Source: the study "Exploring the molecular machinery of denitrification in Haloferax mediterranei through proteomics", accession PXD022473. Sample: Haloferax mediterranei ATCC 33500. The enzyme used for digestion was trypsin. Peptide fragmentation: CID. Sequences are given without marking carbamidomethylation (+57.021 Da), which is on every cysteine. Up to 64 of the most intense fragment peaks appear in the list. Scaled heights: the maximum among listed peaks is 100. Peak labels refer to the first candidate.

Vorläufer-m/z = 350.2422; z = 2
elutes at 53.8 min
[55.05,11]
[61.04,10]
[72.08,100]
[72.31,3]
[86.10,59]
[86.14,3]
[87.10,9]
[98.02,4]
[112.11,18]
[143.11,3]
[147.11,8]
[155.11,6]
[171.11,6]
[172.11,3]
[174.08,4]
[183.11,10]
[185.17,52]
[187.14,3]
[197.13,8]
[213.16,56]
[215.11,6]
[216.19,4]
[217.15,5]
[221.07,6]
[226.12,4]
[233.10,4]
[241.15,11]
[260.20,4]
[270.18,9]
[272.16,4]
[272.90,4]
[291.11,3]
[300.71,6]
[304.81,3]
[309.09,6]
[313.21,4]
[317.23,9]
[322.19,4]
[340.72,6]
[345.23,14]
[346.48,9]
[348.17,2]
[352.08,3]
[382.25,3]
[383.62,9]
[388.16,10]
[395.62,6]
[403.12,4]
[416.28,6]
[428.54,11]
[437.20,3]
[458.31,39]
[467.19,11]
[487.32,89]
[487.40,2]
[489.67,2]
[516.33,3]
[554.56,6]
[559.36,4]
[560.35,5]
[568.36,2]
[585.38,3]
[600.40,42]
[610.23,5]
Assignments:
147.11 y1+ +K
260.20 y2+ +L
487.32 y5+ +GLG
600.40 y6+ +L
300.71 y6++
213.16 b2+ +VL
270.18 b3+ +G
185.17 a2+
72.08 immonium V
86.10 immonium L/I
87.10 immonium L/I 13C
Interpretation: VLGLGLK (confidence 90%)
Elemental formula: C33H62N8O8
Calculated mass: 698.4691 Da
Backbone bonds with an ion: 5 of 6
Source protein: Zinc-dependent metalloprotease (HFX_2780, I3R896)
Residues: 263-269
Protein's organism: Haloferax mediterranei
Precursor neutral mass: 698.470 Da
Order taken from the database: L4-G5